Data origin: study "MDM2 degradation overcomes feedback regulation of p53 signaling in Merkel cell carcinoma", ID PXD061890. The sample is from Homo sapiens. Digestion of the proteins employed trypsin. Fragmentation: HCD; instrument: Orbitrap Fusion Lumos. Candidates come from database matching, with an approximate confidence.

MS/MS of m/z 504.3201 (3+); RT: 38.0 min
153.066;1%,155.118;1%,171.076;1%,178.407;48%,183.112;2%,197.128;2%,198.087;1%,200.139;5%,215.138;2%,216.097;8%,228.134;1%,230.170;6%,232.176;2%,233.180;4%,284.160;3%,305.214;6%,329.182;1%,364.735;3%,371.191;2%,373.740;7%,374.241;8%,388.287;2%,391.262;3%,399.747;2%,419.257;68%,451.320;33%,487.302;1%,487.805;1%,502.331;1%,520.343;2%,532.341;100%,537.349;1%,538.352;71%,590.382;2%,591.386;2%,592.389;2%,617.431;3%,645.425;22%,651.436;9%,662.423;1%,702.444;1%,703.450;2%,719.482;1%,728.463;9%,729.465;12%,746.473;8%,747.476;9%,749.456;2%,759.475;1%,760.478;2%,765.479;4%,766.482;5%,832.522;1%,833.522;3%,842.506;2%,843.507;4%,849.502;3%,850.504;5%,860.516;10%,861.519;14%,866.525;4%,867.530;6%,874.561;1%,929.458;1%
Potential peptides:
#1 (tmtpro)-NIITNLSK(tmtpro): 0.99
Mods: a TMTpro tag on the N-terminus and a TMTpro tag on K8; Monoisotopic mass: 1509.9376 Da; Error: +0.6 ppm; Bonds covered: 7 of 7; Protein match: DNA topoisomerase 1 (TOP1, P11387); Precursor neutral mass: 1509.938 Da
Marked peaks:
int(IT-H2O): 197.128
int(TN-H2O): 198.087
int(NL-CO): 200.139
int(IT): 215.138
int(TN): 216.097
int(NL): 228.134
cleaved tag: 305.214
int(ITN): 329.182
y4-H2O++: 374.241
a1: 391.262
b1: 419.257
y1: 451.320
y2-H2O: 520.343
b2: 532.341
y2: 538.352
a3: 617.431
b3: 645.425
y3: 651.436
b4-H2O: 728.463
b4: 746.473
y4: 765.479
a5: 832.522
b5-H2O: 842.506
y5-NH3: 849.502
b5: 860.516
y5: 866.525